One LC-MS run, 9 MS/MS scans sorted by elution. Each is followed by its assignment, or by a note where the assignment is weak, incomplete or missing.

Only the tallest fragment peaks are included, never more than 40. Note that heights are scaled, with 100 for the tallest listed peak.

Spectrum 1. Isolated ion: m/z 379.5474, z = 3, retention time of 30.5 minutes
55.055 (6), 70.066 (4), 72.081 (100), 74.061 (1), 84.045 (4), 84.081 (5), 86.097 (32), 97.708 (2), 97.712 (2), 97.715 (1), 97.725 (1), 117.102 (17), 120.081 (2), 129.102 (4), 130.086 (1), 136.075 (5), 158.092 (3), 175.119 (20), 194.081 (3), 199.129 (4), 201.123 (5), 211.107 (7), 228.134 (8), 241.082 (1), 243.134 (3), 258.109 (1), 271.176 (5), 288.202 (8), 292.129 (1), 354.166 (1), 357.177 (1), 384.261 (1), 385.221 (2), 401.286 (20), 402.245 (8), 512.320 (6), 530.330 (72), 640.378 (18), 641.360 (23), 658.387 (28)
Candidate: KNETLYQLK
ID confidence: 45%
Could also be: SLLPEHGGGLR at M+1 5%
Fragment ions, taking the likeliest candidate:
| m/z | ion |
|---|---|
| 74.061 | y1++ |
| 84.045 | Imm-E-H2O |
| 84.081 | Imm-K-NH3 |
| 86.097 | Imm-L/I |
| 129.102 | y1-H2O |
| 130.086 | y1-NH3 |
| 136.075 | Imm-Y |

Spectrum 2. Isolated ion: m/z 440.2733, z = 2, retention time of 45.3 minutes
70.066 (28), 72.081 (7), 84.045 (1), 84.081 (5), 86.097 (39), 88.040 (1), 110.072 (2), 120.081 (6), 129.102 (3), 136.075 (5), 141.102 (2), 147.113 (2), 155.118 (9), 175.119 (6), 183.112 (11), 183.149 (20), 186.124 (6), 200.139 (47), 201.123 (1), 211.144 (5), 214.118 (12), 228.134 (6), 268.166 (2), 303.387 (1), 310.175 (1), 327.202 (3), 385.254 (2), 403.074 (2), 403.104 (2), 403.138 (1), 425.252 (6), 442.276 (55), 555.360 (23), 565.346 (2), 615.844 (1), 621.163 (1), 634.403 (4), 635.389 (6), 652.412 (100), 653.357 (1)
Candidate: NIPIGPLR
ID confidence: 99%
Precursor mass error: -2.0 ppm
Protein: GMP synthase (glutamine-hydrolyzing) (G4M0Y0)
Location: 364-371
Taxon: Schistosoma mansoni
Fragment ions:
| m/z | ion |
|---|---|
| 70.066 | Imm-P |
| 86.097 | Imm-L/I |
| 175.119 | y1 |
| 183.149 | IP-CO internal |
| 200.139 | a2 |
| 211.144 | IP internal |
| 228.134 | b2 |
| 268.166 | PIG internal |
| 385.254 | y3 |
| 425.252 | y4-NH3 |
| 442.276 | y4 |
| 555.360 | y5 |
| 635.389 | y6-NH3 |
| 652.412 | y6 |

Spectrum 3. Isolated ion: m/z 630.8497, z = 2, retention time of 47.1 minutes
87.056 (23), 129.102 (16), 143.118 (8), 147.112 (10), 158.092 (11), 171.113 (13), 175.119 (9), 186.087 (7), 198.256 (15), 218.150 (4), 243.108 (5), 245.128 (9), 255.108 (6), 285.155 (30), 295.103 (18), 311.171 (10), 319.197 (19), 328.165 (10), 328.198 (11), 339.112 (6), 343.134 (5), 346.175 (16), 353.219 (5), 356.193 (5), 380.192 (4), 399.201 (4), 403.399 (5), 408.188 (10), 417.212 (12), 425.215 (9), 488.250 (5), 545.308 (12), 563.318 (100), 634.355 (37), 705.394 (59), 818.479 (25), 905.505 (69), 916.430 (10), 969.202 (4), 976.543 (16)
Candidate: LGNASIAAPFTAK
ID confidence: 99%
Precursor mass error: -2.0 ppm
Protein: Cation-transporting ATPase (A0A3Q0KRW0)
Location: 920-932
Taxon: Schistosoma mansoni
Fragment ions:
| m/z | ion |
|---|---|
| 87.056 | Imm-N |
| 129.102 | y1-H2O |
| 143.118 | a2 |
| 147.112 | y1 |
| 158.092 | NA-CO internal |
| 171.113 | b2 |
| 186.087 | NA internal |
| 218.150 | y2 |
| 243.108 | GNA internal |
| 245.128 | PF internal |
| 285.155 | b3 |
| 319.197 | y3 |
| 328.165 | PFT-H2O internal |
| 328.198 | a4 |
| 346.175 | PFT internal |
| 353.219 | IAAP internal |
| 356.193 | b4 |
| 417.212 | APFT internal |
| 425.215 | b5-H2O |
| 545.308 | y5-H2O |
| 563.318 | y5 |
| 634.355 | y6 |
| 705.394 | y7 |
| 818.479 | y8 |
| 905.505 | y9 |
| 976.543 | y10 |

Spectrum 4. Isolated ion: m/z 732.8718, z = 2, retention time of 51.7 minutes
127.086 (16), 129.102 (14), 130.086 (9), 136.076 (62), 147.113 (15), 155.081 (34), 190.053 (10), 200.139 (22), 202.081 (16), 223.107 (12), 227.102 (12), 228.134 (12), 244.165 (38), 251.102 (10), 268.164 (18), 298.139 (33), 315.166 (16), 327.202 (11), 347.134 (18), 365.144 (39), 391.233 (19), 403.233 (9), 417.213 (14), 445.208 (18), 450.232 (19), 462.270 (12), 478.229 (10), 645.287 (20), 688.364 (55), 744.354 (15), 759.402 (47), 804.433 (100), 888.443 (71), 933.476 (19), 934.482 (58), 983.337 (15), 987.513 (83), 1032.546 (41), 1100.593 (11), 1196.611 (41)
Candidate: YSNLVEAPEAFPK
ID confidence: 99%
Precursor mass error: -0.4 ppm
Fragment ions:
| m/z | ion |
|---|---|
| 129.102 | y1-H2O |
| 130.086 | y1-NH3 |
| 136.076 | Imm-Y |
| 147.113 | y1 |
| 200.139 | NL-CO internal |
| 202.081 | SN internal |
| 223.107 | a2 |
| 227.102 | PE internal |
| 228.134 | NL internal |
| 244.165 | y2 |
| 251.102 | b2 |
| 298.139 | EAP internal |
| 315.166 | SNL internal |
| 327.202 | NLV internal |
| 347.134 | b3-H2O |
| 365.144 | b3 |
| 391.233 | y3 |
| 445.208 | PEAF internal |
| 450.232 | a4 |
| 462.270 | y4 |
| 478.229 | b4 |
| 688.364 | y6 |
| 759.402 | y7 |
| 888.443 | y8 |
| 987.513 | y9 |
| 1100.593 | y10 |
Likely also present: GPLYVEPVGGGVYR, 2+, precursor 731.89. Ions: b2 155.081, b3 268.164, y8 804.433, y9 933.476, y10 1032.546

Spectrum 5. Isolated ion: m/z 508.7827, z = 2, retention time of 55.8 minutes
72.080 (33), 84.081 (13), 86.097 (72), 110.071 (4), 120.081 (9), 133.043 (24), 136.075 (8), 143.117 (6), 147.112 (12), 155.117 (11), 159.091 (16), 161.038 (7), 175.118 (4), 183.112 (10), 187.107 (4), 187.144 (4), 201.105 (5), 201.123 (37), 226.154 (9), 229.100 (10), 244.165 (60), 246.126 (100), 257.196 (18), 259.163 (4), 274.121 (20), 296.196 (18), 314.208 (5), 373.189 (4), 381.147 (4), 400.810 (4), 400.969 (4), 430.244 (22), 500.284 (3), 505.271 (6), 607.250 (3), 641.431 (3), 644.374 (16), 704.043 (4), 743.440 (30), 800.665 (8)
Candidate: C[+57.0215]LVTIWPK
ID confidence: 99%
Precursor mass error: -1.6 ppm
Fragment ions:
| m/z | ion |
|---|---|
| 72.080 | Imm-V |
| 84.081 | Imm-K-NH3 |
| 86.097 | Imm-L/I |
| 133.043 | a1 |
| 147.112 | y1 |
| 159.091 | Imm-W |
| 183.112 | VT-H2O internal |
| 201.123 | VT internal |
| 226.154 | y2-H2O |
| 244.165 | y2 |
| 246.126 | a2 |
| 274.121 | b2 |
| 296.196 | LVT-H2O internal |
| 314.208 | LVT internal |
| 373.189 | b3 |
| 430.244 | y3 |
| 500.284 | VTIW internal |
| 644.374 | y5 |
| 743.440 | y6 |

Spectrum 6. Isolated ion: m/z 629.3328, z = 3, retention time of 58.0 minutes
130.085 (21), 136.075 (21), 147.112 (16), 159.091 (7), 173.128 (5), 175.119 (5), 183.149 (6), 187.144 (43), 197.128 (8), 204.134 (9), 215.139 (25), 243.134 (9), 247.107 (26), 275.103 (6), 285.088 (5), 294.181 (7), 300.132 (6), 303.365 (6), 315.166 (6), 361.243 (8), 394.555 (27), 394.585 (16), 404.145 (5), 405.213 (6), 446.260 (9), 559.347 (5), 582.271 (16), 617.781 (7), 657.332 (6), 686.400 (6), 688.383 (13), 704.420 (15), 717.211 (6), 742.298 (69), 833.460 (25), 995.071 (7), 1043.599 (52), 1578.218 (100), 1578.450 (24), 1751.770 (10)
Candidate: TLSNQGNQPLETLETLK
ID confidence: 90%
Precursor mass error: -1.4 ppm
Protein: E1 ubiquitin-activating enzyme (A0A3Q0KRK3)
Location: 676-692
Taxon: Schistosoma mansoni
Fragment ions:
| m/z | ion |
|---|---|
| 130.085 | y1-NH3 |
| 147.112 | y1 |
| 187.144 | a2 |
| 197.128 | b2-H2O |
| 215.139 | b2 |
| 300.132 | NQG internal |
| 315.166 | LSN internal |
| 361.243 | y3 |
| 686.400 | y6-H2O |
| 704.420 | y6 |
| 833.460 | y7 |
| 1043.599 | y9 |

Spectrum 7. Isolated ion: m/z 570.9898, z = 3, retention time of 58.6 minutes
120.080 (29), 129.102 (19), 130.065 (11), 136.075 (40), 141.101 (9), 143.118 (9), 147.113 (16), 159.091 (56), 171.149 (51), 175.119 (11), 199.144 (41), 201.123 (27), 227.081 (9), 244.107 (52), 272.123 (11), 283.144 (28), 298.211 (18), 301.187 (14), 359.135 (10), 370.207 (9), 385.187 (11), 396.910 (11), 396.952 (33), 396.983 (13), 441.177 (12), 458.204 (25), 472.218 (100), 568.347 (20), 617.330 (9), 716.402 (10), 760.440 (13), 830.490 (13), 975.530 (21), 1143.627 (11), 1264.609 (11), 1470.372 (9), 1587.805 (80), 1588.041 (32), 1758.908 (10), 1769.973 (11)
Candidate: VVVVGNPANTNALALMK
ID confidence: 90%
Precursor mass error: -1.3 ppm
Protein: Malate dehydrogenase (G4V7Z7)
Location: 126-142
Taxon: Schistosoma mansoni
Fragment ions:
| m/z | ion |
|---|---|
| 129.102 | y1-H2O |
| 147.113 | y1 |
| 171.149 | a2 |
| 199.144 | b2 |
| 298.211 | b3 |
| 370.207 | VVGN internal |
| 568.347 | b6 |
| 760.440 | y7 |
| 975.530 | y9 |
| 1143.627 | y11 |

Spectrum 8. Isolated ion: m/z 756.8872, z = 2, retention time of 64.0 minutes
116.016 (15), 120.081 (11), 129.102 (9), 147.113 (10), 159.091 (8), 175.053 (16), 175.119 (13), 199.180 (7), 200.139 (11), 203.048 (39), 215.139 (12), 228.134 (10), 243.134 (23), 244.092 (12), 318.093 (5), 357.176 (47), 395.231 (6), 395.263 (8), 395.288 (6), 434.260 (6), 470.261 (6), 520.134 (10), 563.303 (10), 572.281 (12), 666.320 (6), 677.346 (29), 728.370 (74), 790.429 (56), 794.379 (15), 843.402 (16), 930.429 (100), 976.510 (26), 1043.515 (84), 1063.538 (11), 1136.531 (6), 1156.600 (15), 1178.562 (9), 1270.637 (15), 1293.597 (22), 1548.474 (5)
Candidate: IENLISDGVYSFR
ID confidence: 99%
Precursor mass error: -1.4 ppm
Protein: Titin (A0A5K4F423)
Location: 3944-3956
Taxon: Schistosoma mansoni
Fragment ions:
| m/z | ion |
|---|---|
| 120.081 | Imm-F |
| 175.119 | y1 |
| 200.139 | NL-CO internal |
| 215.139 | a2 |
| 228.134 | NL internal |
| 243.134 | b2 |
| 244.092 | EN internal |
| 357.176 | b3 |
| 470.261 | b4 |
| 572.281 | y4 |
| 728.370 | y6 |
| 843.402 | y7 |
| 930.429 | y8 |
| 1043.515 | y9 |
| 1156.600 | y10 |
| 1270.637 | y11 |

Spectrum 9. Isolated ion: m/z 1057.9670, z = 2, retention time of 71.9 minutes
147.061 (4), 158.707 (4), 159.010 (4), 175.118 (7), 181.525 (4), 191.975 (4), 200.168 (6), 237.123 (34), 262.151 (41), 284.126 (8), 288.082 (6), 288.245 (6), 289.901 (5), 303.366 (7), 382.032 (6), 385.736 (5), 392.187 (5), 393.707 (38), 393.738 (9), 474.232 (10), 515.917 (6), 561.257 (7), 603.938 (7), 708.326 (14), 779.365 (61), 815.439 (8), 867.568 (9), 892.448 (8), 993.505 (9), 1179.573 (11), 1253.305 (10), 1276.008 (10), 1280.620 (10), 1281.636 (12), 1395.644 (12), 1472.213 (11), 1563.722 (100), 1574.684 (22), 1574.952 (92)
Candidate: TYDGDPADTWTIAFSPDSR
ID confidence: 99%
Precursor mass error: -1.6 ppm
Fragment ions:
| m/z | ion |
|---|---|
| 175.118 | y1 |
| 237.123 | a2 |
| 262.151 | y2 |
| 288.082 | DGD internal |
| 474.232 | y4 |
| 561.257 | y5 |
| 708.326 | y6 |
| 779.365 | y7 |
| 892.448 | y8 |
| 993.505 | y9 |
| 1179.573 | y10 |
| 1280.620 | y11 |
| 1395.644 | y12 |
| 1563.722 | y14 |

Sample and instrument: The sample was prepared from Schistosoma mansoni. The sample: material: esophageal fragment of adult worm; time: adult, 45 days after mouse infection. Digestion of the proteins employed trypsin. The measurements were made on Q Exactive HF.